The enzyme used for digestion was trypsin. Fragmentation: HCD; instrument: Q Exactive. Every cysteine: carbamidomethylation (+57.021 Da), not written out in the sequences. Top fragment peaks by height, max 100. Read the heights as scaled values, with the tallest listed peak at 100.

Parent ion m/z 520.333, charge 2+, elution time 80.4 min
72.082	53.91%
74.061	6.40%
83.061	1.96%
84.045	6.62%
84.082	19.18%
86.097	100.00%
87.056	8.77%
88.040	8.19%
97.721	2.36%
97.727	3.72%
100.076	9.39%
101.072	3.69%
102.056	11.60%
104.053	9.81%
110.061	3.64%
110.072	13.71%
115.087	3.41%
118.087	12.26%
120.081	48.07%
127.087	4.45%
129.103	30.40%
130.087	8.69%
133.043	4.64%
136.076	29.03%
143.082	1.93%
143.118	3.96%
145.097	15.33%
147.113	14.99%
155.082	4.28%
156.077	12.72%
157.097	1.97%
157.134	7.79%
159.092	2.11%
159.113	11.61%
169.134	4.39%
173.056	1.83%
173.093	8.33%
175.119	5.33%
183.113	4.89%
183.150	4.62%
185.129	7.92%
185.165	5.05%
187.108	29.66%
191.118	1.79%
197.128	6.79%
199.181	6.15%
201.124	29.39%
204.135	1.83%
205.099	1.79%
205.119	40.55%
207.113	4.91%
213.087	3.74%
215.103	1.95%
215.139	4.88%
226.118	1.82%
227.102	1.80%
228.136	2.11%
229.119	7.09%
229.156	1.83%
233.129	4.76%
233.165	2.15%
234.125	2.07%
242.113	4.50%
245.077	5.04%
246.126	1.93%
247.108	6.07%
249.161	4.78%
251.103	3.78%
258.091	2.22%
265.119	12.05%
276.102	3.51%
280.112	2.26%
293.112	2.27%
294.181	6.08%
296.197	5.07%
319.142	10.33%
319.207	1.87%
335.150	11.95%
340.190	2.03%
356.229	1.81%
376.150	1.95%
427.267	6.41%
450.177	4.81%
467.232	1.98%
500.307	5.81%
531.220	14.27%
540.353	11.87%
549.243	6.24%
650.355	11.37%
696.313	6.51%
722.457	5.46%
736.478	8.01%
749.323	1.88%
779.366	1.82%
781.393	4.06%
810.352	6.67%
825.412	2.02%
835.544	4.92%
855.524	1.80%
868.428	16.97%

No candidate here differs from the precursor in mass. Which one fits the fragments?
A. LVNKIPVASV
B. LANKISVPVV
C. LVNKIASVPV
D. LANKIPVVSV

LANKIPVVSV, listed as D. Looking at matched b and y ions, we get 3 for A, 6 for B, 2 for C and 10 for D.

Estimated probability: 0.99
Marked peaks:
- y1, 118.09
- y2, 205.12
- y5, 500.31
- y8, 855.52
- b2, 185.13
- b4, 427.27
- b5, 540.35
- b6 2+, 319.21
- b7, 736.48
- b8, 835.54
- y1-H2O, 100.08
- y2-H2O, 187.11
- a2, 157.13
- PVV internal, 296.20
- NKI internal, 356.23
- immonium V, 72.08
- immonium K-NH3, 84.08
- immonium L/I, 86.10
- immonium N, 87.06